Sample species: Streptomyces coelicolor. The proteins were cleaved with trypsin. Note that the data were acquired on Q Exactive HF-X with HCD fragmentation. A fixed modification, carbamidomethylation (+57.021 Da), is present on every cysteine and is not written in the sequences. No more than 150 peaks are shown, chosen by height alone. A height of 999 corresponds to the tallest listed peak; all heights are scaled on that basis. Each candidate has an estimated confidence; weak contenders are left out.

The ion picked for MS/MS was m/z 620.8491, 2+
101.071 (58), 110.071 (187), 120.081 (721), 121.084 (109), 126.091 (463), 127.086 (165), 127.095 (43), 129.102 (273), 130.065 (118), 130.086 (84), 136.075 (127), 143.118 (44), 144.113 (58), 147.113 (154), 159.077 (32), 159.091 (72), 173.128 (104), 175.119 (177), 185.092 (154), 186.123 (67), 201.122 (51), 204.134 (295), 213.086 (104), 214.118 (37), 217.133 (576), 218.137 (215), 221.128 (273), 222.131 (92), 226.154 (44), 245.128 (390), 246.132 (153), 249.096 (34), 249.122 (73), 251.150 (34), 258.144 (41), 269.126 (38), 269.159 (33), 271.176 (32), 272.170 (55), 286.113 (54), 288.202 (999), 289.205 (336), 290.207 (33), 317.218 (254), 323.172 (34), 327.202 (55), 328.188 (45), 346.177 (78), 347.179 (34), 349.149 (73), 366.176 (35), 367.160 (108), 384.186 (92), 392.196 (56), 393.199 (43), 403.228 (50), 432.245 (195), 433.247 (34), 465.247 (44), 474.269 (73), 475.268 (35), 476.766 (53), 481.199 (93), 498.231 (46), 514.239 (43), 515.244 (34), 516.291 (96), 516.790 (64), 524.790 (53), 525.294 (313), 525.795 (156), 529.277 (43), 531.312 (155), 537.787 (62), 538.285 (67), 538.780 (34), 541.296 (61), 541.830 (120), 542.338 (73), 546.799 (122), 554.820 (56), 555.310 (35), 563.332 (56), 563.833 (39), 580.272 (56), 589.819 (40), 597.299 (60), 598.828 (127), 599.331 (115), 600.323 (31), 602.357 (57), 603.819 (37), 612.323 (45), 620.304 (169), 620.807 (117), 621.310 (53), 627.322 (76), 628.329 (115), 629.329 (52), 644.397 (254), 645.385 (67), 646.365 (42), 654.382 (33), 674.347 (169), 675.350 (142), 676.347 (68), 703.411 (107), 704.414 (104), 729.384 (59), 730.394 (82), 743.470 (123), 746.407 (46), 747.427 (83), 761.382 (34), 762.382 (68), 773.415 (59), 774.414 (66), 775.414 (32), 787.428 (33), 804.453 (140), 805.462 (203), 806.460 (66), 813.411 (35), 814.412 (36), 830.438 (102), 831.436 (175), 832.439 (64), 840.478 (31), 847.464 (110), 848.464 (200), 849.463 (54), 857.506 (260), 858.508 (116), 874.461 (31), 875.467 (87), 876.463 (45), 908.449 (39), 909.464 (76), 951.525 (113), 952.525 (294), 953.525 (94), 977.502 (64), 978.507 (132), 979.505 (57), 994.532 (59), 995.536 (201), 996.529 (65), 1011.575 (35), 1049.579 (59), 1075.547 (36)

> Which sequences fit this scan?
#1 DPK[Carbamyl]NVLVDIGK: 90%

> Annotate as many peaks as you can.
129.102: y1-H2O
130.086: y1-NH3
147.113: y1
185.092: a2
186.123: y2-H2O
204.134: y2
213.086: b2
317.218: y3
327.202: internal NVL
328.188: internal LVD
366.176: b3-H2O
367.160: b3-NH3
384.186: b3
432.245: y4
433.247: y4 isotope
481.199: b4-NH3
498.231: b4
531.312: y5
554.820: y10-NH3^2+
563.332: y10^2+
563.833: y10^2+ isotope
580.272: b5-NH3
597.299: b5
644.397: y6
743.470: y7
840.478: y8-NH3
857.506: y8
858.508: y8 isotope
1011.575: y9-NH3